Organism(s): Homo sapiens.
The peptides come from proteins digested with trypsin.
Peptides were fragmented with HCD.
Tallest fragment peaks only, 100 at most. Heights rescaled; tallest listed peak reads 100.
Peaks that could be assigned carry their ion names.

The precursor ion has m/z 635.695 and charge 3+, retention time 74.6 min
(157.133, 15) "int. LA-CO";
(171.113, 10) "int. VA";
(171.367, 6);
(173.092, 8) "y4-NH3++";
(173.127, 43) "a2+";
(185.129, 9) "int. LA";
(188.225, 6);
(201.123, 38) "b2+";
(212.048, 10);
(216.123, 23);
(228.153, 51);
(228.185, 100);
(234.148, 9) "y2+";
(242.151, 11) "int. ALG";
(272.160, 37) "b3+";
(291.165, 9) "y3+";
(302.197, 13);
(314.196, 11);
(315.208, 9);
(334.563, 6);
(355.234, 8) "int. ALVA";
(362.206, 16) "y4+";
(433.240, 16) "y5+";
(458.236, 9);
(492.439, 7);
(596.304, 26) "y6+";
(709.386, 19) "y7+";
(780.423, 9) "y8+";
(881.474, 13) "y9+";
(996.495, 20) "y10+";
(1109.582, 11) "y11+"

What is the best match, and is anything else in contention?
SLALVALGALDTALYAAGSK
Probability: 0.99

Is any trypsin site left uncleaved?
None present.

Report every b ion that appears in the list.
b2 and b3.

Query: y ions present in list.
y2, y3, y4, y5, y6, y7, y8, y9, y10 and y11.